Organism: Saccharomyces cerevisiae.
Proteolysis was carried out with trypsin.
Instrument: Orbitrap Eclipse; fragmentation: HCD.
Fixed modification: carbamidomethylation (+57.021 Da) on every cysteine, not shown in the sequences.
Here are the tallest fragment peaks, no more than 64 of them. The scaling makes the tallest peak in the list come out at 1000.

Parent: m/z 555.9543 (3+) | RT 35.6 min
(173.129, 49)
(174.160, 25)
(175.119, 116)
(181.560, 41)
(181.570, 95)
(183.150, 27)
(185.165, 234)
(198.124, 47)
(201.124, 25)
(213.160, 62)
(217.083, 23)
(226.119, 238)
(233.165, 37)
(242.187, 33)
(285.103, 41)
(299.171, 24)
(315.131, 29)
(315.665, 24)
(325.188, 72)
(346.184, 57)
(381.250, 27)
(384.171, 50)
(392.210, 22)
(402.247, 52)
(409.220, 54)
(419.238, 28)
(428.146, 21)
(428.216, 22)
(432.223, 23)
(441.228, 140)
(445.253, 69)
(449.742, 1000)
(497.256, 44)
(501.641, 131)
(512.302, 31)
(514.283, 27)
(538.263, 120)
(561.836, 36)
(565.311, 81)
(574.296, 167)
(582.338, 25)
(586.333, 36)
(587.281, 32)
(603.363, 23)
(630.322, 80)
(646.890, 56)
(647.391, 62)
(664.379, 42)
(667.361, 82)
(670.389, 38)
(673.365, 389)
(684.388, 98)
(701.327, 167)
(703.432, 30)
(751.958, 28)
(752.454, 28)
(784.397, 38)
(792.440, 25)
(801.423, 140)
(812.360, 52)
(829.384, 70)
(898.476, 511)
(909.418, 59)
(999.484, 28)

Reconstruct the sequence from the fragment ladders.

The uncharged mass of the precursor at m/z 555.9543 (3+) is 1664.841 Da.

y ladder, starting at 19.018 for water plus a proton, read from the C-terminus:
y1 175.119: +156.101 = R
y3 409.220: +234.101 = a gap that may be A + Y, or F + S, or H + P (this step gives no order)
y4 538.263: +129.043 = E
y5 701.327: +163.064 = Y
y6 829.384: +128.057 = Q
y 999.484: +170.100 = a gap that may be A + V, or G + L/I (this step gives no order)
How far from the last y ion to MH+? 666.36 = a stretch of undetermined residues

b series read N-terminus first; origin at a proton (1.007):
b2 285.103: +284.096 = a gap that may be H + M(+15.99) (this step gives no order)
b3 384.171: +99.068 = V
b4 497.256: +113.085 = L/I
b 667.361: +170.105 = a gap that may be A + V, or G + L/I (this step gives no order)

The steps fix [284.096]VL[170.105][170.100]QYE[234.101]R, where a mass stands for residues that they leave open. Mass does not tell L from I, so L stands for either.

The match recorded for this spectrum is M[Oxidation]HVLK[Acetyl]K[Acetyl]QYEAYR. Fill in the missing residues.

M[Oxidation]H weighs 284.094, for the gap of 284.096.
K[Acetyl] weighs 170.106, for the gap of 170.105.
K[Acetyl] weighs 170.106, for the gap of 170.100.
AY weighs 234.100, for the gap of 234.101.
Its calculated mass is 1664.834 Da, and the precursor gives 1664.841.

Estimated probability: 90%
Peaks accounted for:
* 175.12 = y1
* 285.10 = b2
* 384.17 = b3
* 409.22 = y3
* 419.24 = b6++
* 497.26 = b4
* 538.26 = y4
* 603.36 = b5-CH4SO
* 667.36 = b5
* 701.33 = y5
* 812.36 = y6-NH3
* 829.38 = y6
* 999.48 = y7